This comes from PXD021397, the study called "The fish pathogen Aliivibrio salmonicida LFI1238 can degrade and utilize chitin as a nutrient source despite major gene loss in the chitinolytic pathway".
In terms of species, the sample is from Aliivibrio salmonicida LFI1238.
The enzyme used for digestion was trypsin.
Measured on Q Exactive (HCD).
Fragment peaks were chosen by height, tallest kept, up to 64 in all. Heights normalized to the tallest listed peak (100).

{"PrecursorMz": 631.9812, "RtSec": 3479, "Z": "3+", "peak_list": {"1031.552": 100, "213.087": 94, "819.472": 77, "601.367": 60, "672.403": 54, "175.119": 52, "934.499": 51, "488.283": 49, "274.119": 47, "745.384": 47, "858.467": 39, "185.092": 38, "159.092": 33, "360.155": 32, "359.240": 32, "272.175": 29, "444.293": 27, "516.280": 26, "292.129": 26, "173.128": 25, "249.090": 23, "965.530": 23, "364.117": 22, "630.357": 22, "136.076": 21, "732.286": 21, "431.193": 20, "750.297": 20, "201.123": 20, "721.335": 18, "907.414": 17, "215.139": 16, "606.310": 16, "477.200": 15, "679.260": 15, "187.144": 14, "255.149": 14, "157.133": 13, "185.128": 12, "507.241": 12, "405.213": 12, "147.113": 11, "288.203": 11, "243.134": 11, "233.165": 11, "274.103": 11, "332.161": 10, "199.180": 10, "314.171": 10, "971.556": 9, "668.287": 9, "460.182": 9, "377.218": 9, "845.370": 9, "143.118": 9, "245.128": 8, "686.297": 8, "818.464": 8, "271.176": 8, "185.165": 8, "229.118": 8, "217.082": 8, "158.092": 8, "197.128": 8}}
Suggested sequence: M[Oxidation]TDLSDALPDFAIEAIR
Estimated confidence: confident
Close rivals: nothing close
Formula: C82H132N20O29S; Backbone bonds with an ion: 14 of 16; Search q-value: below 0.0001; Protein match: FAD dependent oxidoreductase (VSAL_I1514, B6EL99); Species: Aliivibrio salmonicida; Precursor neutral mass: 1892.922 Da; Residues the ladder does not order: M1-T2, S5-D6
Fragment ions: 157.13 [internal-AL-CO], 158.09 [y1-NH3], 173.13 [internal-LS-CO], 175.12 [y1], 185.09 [b2-CH4SO], 185.13 [internal-AL], 201.12 [internal-LS], 213.09 [internal-PD], 215.14 [internal-IE-CO], 217.08 [internal-TD], 229.12 [internal-DL], 243.13 [internal-IE], 249.09 [b2], 271.18 [y2-NH3], 274.10 [internal-SDA], 288.20 [y2], 314.17 [internal-AIE], 359.24 [y3], 360.16 [internal-PDF], 364.12 [b3], 431.19 [internal-PDFA], 477.20 [b4], 488.28 [y4], 516.28 [y9++], 601.37 [y5], 672.40 [y6], 679.26 [b6], 686.30 [b7-CH4SO], 732.29 [b7-H2O], 750.30 [b7], 819.47 [y7], 845.37 [b8-H2O], 934.50 [y8], 1031.55 [y9]
Probable co-eluting peptide: GSFLIDADGLVR (2+, m/z 631.84): 292.13 [b3], 405.21 [b4], 444.29 [y4], 630.36 [y6], 745.38 [y7], 858.47 [y8], 971.56 [y9]